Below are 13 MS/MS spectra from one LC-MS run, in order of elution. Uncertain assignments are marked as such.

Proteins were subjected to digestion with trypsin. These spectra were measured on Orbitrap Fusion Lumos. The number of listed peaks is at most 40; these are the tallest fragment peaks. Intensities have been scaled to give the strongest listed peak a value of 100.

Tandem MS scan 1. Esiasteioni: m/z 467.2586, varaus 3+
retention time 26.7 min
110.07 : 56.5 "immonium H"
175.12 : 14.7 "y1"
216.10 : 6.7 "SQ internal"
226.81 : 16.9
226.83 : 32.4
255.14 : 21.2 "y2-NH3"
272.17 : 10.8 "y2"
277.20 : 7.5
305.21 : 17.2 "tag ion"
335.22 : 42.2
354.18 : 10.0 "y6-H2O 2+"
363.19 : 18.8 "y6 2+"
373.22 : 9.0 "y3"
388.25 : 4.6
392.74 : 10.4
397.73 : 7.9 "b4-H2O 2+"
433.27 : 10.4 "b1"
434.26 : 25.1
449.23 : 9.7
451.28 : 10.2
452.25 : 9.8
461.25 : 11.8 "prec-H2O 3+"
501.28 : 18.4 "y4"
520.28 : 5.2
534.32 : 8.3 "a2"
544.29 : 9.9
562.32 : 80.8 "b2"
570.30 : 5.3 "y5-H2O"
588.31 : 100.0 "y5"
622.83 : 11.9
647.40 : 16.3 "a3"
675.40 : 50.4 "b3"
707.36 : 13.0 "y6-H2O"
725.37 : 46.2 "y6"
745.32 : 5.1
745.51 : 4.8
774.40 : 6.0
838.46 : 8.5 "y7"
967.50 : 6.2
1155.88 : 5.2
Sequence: [+304.2071]-QQ[+0.9840]LHSQTPR (low); else [+304.2071]-Q[+0.9840]QLHSQTPR (low)
Too few site-determining ions to place the modification firmly.

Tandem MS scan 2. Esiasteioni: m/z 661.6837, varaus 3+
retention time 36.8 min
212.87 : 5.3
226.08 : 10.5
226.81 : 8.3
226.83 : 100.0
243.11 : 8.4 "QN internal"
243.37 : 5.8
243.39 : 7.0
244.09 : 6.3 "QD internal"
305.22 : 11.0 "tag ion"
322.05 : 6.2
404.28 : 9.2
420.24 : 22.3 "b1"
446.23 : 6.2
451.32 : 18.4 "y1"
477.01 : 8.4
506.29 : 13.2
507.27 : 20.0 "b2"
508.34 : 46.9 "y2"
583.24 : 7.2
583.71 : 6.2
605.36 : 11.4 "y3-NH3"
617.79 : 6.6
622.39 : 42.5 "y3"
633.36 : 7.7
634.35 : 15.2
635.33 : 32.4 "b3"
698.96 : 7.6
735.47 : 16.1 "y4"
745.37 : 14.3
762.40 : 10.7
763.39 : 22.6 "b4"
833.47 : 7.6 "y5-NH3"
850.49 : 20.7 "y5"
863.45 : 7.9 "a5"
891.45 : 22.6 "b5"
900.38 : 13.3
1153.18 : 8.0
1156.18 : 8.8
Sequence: [+304.2071]-N[+0.9840]SQQQNQDLNGK[+304.2071] (fairly high)
Precursor error: -1.1 ppm
Backbone bonds with an ion: 10 of 11
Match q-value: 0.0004
From protein: Uncharacterized protein (Bd0635, Q6MQ49)
Order taken from the database: N6-Q7

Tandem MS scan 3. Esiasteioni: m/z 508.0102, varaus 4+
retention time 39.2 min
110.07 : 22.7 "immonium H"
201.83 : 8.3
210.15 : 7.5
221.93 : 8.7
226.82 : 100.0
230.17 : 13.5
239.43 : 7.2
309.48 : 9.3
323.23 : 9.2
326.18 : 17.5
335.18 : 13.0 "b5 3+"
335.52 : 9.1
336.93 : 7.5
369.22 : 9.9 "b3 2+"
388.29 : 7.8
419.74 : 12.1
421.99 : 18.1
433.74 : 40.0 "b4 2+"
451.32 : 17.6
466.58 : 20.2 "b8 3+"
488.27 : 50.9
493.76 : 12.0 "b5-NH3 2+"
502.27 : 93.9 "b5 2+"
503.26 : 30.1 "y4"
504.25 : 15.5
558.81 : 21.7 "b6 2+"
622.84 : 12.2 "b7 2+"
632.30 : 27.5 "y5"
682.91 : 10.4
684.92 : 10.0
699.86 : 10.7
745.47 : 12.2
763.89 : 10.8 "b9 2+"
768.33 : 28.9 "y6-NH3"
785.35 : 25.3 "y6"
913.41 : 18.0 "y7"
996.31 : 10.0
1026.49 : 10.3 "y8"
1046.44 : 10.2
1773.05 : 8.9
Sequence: [+304.2071]-RFEEHLQH[+15.9949]EAQER (fairly high)
Precursor error: +0.9 ppm
Backbone bonds with an ion: 7 of 12
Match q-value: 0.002
Order taken from the database: R1-E3, A10-R13

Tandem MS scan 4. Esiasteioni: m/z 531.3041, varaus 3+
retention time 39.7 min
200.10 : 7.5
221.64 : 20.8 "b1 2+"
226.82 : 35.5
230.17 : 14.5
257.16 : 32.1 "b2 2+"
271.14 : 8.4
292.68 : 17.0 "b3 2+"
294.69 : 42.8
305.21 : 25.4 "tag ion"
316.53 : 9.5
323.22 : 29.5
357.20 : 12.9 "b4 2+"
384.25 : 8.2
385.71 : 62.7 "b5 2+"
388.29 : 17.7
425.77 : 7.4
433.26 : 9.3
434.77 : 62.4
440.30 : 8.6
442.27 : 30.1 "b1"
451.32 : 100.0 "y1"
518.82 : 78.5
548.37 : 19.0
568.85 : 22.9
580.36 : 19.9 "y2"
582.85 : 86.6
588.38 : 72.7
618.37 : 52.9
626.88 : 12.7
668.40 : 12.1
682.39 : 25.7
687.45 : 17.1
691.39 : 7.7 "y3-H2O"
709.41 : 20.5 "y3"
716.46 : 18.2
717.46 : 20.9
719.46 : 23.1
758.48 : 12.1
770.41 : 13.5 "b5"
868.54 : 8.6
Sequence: [+304.2071]-HAAQ[+0.9840]GLEEK[+304.2071] (high)
Precursor error: +2.6 ppm
Backbone bonds with an ion: 8 of 8
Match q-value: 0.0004
Order taken from the database: none

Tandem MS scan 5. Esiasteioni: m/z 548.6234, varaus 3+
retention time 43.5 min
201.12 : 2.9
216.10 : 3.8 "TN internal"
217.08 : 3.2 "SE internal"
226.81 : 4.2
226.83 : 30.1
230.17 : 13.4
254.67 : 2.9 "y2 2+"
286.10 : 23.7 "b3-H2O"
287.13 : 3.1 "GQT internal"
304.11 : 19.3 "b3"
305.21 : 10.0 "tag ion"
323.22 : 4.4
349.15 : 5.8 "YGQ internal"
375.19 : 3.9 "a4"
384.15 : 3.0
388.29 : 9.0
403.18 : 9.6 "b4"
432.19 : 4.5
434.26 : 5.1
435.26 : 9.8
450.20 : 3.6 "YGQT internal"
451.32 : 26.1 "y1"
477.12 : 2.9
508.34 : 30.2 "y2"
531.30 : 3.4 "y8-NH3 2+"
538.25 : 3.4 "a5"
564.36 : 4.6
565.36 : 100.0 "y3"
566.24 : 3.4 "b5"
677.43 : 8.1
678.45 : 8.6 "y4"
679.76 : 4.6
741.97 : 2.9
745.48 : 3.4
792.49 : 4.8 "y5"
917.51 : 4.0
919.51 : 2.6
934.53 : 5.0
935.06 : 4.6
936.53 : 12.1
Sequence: SSEVYGQTNIGGK[+304.2071] (high)
Precursor error: -0.2 ppm
Backbone bonds with an ion: 8 of 12
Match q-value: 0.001
Order taken from the database: S1-E3, G6-T8

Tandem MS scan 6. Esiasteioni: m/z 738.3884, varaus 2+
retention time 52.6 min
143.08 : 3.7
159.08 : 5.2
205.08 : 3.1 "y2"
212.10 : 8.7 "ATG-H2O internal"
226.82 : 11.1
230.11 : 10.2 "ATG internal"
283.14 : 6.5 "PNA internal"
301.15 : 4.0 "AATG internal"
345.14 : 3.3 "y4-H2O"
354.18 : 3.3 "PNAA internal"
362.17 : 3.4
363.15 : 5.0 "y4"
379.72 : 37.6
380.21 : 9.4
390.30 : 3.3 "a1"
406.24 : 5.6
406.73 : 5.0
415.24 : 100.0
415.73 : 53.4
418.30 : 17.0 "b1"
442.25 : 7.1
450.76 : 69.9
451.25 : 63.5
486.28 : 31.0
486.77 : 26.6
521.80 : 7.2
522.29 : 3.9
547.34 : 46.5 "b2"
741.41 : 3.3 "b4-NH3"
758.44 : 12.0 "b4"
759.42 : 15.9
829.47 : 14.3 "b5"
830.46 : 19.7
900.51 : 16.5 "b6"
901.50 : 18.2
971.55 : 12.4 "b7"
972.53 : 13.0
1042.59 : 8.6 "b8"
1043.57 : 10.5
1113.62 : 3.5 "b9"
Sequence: [+304.2071]-IEPNAAAAATGAN[+0.9840] (high)
Precursor error: +2.3 ppm
Backbone bonds with an ion: 9 of 12
From protein: Large ribosomal subunit protein uL1 (rplA, Q6MJ04)
Order taken from the database: P3-N4, T10-G11, A12-N13

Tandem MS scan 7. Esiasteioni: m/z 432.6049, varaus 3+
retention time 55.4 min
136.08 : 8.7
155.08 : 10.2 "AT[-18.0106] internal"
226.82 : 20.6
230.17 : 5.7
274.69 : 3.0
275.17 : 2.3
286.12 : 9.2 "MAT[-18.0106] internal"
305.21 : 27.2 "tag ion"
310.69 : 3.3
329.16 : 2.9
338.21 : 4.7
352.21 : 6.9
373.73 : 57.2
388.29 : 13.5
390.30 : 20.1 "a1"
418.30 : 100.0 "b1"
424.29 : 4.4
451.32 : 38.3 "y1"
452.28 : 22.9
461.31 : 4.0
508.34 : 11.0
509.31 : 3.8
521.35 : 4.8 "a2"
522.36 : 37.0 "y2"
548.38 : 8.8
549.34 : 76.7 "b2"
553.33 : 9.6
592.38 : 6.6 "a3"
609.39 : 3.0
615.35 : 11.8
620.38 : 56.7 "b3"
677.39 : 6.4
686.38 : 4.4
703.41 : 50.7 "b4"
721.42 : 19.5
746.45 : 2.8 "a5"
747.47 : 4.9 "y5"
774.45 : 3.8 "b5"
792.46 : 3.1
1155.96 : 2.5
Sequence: [+304.2071]-IMAT[-18.0106]AAK[+304.2071] (fairly high)
Precursor error: +0.0 ppm
Backbone bonds with an ion: 6 of 6
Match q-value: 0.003
Order taken from the database: none

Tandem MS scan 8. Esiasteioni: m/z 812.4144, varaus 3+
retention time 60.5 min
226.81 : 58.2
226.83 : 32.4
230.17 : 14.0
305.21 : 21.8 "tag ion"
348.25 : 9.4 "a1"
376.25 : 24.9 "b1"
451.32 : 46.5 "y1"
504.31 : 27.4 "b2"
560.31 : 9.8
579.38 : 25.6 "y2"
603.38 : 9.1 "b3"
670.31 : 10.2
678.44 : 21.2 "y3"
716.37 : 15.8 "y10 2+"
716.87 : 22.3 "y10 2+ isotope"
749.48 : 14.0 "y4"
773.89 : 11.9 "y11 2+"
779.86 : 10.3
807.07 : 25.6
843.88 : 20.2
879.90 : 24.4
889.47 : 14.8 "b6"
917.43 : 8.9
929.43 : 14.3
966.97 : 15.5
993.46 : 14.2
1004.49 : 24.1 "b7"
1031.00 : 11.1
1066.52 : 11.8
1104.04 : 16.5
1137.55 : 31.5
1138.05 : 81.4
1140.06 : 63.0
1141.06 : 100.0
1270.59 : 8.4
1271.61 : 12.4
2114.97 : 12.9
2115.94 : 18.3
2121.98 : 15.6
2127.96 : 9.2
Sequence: [+304.2071]-AQVGNDDSPEFAEAVQK[+304.2071] and a sodium ion in place of a proton (+21.982 Da), position not fixed by the fragments (fairly high)
From protein: Protein translocase subunit SecA (secA, Q6MR29)

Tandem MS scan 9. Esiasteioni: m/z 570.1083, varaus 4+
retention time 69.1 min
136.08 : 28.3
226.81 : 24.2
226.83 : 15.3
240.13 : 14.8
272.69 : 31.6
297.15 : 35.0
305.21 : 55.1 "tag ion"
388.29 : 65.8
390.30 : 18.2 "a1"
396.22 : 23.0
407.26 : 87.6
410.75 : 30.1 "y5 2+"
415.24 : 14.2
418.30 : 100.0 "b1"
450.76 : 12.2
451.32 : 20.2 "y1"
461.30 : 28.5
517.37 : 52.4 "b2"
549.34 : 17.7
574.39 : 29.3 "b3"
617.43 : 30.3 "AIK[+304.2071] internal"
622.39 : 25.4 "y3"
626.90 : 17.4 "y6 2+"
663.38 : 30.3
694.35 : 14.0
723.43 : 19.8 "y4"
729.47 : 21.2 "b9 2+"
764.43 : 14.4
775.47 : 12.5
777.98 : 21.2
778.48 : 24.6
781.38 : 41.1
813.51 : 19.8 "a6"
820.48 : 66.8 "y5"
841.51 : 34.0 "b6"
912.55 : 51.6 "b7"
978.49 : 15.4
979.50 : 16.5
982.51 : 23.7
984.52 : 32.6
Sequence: [+304.2071]-IVGD[-18.0106]GIAIK[+304.2071]PTGNK[+304.2071] (fairly high)
Precursor error: +0.1 ppm
Backbone bonds with an ion: 10 of 13
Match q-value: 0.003
Order taken from the database: D4-I6, G12-N13

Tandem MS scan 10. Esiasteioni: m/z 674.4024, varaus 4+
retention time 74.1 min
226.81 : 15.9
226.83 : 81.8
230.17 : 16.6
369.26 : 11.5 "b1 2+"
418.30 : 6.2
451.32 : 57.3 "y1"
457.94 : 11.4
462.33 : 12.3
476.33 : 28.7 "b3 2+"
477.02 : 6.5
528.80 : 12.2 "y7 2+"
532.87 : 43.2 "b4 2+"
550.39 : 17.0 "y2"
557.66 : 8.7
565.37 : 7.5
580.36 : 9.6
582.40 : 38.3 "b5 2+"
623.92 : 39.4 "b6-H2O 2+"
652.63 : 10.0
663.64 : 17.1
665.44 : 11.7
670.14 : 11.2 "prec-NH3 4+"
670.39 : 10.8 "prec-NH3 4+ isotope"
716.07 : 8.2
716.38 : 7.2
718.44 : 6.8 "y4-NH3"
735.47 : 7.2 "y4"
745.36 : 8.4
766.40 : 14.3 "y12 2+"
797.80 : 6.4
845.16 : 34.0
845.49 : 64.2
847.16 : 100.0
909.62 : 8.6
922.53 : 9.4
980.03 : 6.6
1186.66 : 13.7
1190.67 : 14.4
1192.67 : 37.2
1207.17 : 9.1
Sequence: [+304.2071]-K[+304.2071]TLLVTTGSEAVENAVK[+304.2071] with a sodium ion in place of a proton (+21.982 Da); the site is not settled (fairly high)

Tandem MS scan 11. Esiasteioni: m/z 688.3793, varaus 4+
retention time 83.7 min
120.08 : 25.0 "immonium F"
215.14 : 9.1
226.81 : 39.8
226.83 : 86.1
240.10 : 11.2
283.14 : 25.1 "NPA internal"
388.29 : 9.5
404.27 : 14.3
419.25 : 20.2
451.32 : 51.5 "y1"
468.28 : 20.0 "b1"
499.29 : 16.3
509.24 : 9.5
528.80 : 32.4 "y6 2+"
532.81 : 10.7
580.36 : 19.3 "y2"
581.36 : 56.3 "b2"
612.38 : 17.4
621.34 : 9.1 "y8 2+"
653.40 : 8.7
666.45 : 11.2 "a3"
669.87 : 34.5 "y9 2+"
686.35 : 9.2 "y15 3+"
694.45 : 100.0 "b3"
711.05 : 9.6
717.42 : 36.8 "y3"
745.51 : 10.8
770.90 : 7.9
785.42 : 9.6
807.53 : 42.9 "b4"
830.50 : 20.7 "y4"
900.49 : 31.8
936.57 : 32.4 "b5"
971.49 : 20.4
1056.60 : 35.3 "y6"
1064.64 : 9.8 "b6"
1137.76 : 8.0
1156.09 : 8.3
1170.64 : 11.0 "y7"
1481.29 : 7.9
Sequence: [+304.2071]-YLLLQ[+0.9840]QFSNPANPEIHEK[+304.2071] (fairly high)
Precursor error: -2.0 ppm
Backbone bonds with an ion: 14 of 17
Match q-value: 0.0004
Order taken from the database: F7-N9, P13-E14

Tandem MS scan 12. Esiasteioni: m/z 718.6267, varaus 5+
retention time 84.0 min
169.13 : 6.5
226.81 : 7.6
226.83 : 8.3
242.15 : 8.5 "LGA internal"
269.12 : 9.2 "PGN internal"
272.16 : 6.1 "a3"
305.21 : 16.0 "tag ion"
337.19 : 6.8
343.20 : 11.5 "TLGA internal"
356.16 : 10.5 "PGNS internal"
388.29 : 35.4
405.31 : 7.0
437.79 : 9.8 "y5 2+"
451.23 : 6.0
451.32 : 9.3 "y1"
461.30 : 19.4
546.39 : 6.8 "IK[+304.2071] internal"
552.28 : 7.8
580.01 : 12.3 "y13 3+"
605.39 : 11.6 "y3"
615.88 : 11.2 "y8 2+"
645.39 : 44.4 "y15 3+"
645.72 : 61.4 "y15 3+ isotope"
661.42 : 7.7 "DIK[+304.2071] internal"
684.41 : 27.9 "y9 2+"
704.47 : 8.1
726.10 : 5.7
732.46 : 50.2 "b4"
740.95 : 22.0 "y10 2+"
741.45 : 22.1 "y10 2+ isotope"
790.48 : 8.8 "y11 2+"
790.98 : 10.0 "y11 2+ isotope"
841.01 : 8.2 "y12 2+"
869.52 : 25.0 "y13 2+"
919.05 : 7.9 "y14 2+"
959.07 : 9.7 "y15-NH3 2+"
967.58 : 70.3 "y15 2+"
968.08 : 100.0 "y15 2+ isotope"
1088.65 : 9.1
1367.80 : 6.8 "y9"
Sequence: ADIK[+304.2071]PGNSLTLGAIPVGTVIHNIELRPGK[+304.2071] (fairly high)
Precursor error: -1.1 ppm
Backbone bonds with an ion: 12 of 28
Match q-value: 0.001
From protein: Large ribosomal subunit protein uL2 (rplB, Q6MJ17)
Order taken from the database: A1-K4, P5-I14, N22-E24, L25-R26, P27-G28

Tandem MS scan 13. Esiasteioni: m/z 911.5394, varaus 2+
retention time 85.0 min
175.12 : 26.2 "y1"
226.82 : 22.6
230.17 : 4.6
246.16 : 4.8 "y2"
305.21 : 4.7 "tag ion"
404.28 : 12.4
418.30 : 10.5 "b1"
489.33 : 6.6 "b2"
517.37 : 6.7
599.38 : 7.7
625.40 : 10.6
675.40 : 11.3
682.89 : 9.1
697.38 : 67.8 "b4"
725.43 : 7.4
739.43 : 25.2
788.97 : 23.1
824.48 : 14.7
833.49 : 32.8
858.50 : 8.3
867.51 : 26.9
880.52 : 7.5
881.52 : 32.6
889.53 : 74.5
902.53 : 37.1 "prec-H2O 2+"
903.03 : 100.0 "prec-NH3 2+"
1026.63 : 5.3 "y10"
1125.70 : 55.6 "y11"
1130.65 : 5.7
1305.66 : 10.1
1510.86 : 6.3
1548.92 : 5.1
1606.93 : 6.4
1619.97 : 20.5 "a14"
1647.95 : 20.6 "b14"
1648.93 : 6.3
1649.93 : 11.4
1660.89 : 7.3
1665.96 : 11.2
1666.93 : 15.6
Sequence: [+304.2071]-LAADVTGVPTLLVAR, carrying a sodium ion in place of a proton (+21.982 Da) at an undetermined site (low)